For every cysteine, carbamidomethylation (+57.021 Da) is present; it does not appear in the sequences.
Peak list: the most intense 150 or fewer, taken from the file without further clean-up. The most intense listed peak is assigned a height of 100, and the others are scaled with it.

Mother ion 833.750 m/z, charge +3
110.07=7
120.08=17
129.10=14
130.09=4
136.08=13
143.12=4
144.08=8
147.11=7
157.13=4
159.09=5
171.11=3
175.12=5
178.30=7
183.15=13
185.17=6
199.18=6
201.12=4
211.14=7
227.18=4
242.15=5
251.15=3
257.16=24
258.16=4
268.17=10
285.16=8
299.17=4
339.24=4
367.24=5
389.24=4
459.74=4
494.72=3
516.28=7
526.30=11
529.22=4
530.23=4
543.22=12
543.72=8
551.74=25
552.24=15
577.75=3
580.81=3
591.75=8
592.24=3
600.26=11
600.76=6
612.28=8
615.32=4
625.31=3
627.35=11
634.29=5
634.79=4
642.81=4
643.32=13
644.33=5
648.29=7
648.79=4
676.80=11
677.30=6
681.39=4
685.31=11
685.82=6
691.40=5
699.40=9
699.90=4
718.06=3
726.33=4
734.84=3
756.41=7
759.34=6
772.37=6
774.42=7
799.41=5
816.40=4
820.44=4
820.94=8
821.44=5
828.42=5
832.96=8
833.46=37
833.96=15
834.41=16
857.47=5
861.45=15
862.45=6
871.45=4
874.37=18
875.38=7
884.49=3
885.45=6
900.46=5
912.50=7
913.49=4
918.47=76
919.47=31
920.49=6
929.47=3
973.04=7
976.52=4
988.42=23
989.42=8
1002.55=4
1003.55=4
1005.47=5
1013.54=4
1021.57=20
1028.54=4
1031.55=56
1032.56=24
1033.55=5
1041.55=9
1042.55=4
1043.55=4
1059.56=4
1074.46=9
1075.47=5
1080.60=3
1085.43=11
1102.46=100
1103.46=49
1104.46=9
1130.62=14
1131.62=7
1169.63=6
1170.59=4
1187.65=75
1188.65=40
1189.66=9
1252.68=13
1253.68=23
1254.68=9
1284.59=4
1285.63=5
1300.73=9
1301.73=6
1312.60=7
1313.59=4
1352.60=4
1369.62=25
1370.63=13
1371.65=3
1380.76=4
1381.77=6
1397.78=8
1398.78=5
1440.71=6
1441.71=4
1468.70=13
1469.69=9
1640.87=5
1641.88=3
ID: YRYEFDNNPLGVIGSFTHVE[Methyl]K (confidence 0.90)
Formula: C115H167N29O34; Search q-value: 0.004; Measured neutral mass: 2498.228 Da
Labelled peaks: 147.11 y1 +K; 389.24 y3 +VE[Methyl]; 526.30 y4 +H; 627.35 y5 +T; 774.42 y6 +F; 861.45 y7 +S; 918.47 y8 +G; 459.74 y8++; 1031.55 y9 +I; 516.28 y9++; 1130.62 y10 +V; 1187.65 y11 +G; 1300.73 y12 +L; 1397.78 y13 +P; 699.40 y13++; 612.28 b4; 759.34 b5 +F; 874.37 b6 +D; 988.42 b7 +N; 494.72 b7++; 1102.46 b8 +N; 551.74 b8++; 600.26 b9++ +P; 1312.60 b10 +L; 1369.62 b11 +G; 685.31 b11++; 1468.70 b12 +V; 734.84 b12++; 129.10 y1-H2O; 130.09 y1-NH3; 900.46 y8-H2O; 1013.54 y9-H2O; 1169.63 y11-H2O; 1380.76 y13-NH3; 1085.43 b8-NH3; 543.22 b8-NH3++; 591.75 b9-NH3++; 648.29 b10-NH3++; 1352.60 b11-NH3; 676.80 b11-NH3++; 726.33 b12-NH3++; 143.12 LG-CO internal; 171.11 LG internal; 183.15 PL-CO internal; 211.14 PL internal; 268.17 PLG internal; 367.24 PLGV internal; 110.07 imm(H); 120.08 imm(F); 136.08 imm(Y); 543.72 b8-NH3++ isotope; 552.24 b8++ isotope; 592.24 b9-NH3++ isotope; 600.76 b9++ isotope; 648.79 b10-NH3++ isotope; 677.30 b11-NH3++ isotope; 685.82 b11++ isotope; 699.90 y13++ isotope; 862.45 y7 isotope; 875.38 b6 isotope; 919.47 y8 isotope; 989.42 b7 isotope; 1032.56 y9 isotope; 1033.55 y9 2nd isotope; 1103.46 b8 isotope; 1104.46 b8 2nd isotope; 1131.62 y10 isotope; 1188.65 y11 isotope; 1189.66 y11 2nd isotope; 1301.73 y12 isotope; 1370.63 b11 isotope; 1381.77 y13-NH3 isotope; 1398.78 y13 isotope; 1469.69 b12 isotope

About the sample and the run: Digestion enzyme: trypsin. Spectra from Orbitrap Fusion Lumos, fragmentation method HCD.